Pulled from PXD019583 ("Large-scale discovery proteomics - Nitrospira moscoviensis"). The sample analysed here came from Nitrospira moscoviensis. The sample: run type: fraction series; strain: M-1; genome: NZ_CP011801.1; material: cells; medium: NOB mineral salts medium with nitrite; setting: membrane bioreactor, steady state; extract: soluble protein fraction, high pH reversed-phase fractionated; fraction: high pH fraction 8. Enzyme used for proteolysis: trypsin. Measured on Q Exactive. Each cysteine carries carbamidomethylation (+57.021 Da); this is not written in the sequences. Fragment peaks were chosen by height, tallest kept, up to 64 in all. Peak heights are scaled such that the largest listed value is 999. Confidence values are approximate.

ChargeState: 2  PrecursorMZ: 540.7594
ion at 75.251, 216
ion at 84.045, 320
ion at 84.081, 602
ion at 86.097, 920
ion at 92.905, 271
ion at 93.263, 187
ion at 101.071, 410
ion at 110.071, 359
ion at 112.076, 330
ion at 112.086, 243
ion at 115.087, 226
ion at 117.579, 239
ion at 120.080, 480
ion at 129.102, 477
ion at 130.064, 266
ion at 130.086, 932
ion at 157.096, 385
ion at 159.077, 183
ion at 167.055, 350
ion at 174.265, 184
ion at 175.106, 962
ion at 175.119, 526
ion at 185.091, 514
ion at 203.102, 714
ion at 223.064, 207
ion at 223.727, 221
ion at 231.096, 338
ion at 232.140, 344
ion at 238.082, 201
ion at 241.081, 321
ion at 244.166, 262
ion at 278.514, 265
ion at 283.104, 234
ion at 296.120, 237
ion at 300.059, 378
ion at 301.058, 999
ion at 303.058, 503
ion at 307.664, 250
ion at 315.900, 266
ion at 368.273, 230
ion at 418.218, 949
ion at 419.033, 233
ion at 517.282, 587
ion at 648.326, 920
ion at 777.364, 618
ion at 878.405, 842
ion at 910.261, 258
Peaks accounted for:
* 84.05 = immonium E-18
* 112.09 = immonium R-17
* 175.11 = a2
* 175.12 = y1
* 185.09 = b2-18
* 203.10 = b2
* 232.14 = y2
* 418.22 = y3
* 517.28 = y4
* 648.33 = y5
* 777.36 = y6
* 878.41 = y7
Candidates:
1. TTTEMVWGR [99%]
Mods: none
Molecular formula: C46H73N13O15S
Calculated monoisotopic mass: 1079.5070 Da
Share of listed intensity explained: 38%
Cleavages seen: 7 of 8
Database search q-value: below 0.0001
From protein: Uncharacterized protein (NITMOv2_0737, A0A0K2G889)
Measured neutral mass: 1079.504 Da